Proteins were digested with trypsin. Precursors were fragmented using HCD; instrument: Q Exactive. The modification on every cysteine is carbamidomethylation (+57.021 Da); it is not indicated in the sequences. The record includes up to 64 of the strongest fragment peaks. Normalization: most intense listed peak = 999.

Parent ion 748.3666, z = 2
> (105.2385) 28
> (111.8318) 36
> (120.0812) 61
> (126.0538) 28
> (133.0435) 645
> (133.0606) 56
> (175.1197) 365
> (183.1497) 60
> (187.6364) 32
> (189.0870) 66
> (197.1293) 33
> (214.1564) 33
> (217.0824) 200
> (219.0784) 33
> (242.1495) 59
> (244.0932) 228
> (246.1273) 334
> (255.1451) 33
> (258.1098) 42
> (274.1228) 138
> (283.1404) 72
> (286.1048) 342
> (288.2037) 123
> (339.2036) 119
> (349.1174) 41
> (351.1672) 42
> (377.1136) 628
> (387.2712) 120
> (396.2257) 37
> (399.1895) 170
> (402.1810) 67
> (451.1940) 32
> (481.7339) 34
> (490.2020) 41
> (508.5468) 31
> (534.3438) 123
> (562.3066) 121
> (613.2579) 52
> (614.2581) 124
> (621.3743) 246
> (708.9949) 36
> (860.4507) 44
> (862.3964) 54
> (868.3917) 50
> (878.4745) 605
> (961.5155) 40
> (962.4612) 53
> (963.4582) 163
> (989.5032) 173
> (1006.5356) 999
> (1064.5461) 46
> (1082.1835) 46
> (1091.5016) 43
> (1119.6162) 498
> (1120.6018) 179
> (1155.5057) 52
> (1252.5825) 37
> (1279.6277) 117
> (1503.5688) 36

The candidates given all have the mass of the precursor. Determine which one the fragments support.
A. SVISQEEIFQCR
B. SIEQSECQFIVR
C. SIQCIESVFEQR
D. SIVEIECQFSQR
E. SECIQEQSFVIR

E, which is SECIQEQSFVIR. How many b and y ions does each candidate match? 1 for A, 3 for B, 1 for C, 1 for D and 11 for E.

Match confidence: 99%
Ion assignments:
m/z 120.0812: imm(F)
m/z 133.0435: imm(C(cam))
m/z 175.1197: y1
m/z 189.0870: a2
m/z 214.1564: int. IQ-CO
m/z 217.0824: b2
m/z 242.1495: int. IQ
m/z 246.1273: int. CI-CO
m/z 258.1098: int. QE
m/z 274.1228: int. CI
m/z 288.2037: y2
m/z 349.1174: a3
m/z 377.1136: b3
m/z 387.2712: y3
m/z 402.1810: int. CIQ
m/z 490.2020: b4
m/z 534.3438: y4
m/z 621.3743: y5
m/z 878.4745: y7
m/z 989.5032: y8-NH3
m/z 1006.5356: y8
m/z 1119.6162: y9